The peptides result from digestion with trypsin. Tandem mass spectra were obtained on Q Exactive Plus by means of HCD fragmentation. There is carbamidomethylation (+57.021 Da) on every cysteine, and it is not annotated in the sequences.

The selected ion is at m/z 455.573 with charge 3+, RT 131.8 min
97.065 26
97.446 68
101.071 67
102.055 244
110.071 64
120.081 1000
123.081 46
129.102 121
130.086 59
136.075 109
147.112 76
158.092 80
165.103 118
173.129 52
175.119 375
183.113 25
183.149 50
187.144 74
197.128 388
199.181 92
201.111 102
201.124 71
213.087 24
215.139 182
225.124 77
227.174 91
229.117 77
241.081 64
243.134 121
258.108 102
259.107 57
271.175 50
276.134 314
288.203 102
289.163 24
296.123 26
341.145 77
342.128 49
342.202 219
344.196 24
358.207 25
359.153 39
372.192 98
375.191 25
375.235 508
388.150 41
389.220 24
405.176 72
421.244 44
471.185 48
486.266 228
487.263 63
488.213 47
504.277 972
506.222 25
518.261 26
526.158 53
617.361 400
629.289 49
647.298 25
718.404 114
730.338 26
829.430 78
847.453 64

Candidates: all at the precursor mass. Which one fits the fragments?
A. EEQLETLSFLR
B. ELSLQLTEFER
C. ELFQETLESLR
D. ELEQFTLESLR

C, ELFQETLESLR.

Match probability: 0.99
Assignments:
| m/z | ion |
|---|---|
| 101.071 | Imm-Q |
| 102.055 | a1 |
| 120.081 | Imm-F |
| 158.092 | y1-17 |
| 173.129 | internal-SL-28 |
| 175.119 | y1 |
| 183.113 | internal-SL-18 |
| 201.124 | internal-SL |
| 215.139 | a2 |
| 225.124 | b2-18 |
| 243.134 | b2 |
| 258.108 | internal-QE |
| 271.175 | y2-17 |
| 276.134 | internal-FQ |
| 288.203 | y2 |
| 341.145 | internal-QET-18 |
| 358.207 | y3-17 |
| 359.153 | internal-QET |
| 372.192 | b3-18 |
| 375.235 | y3 |
| 389.220 | internal-LFQ |
| 405.176 | internal-FQE |
| 486.266 | y4-18 |
| 504.277 | y4 |
| 506.222 | internal-FQET |
| 518.261 | b4 |
| 617.361 | y5 |
| 629.289 | b5-18 |
| 647.298 | b5 |
| 718.404 | y6 |
| 730.338 | b6-18 |
| 847.453 | y7 |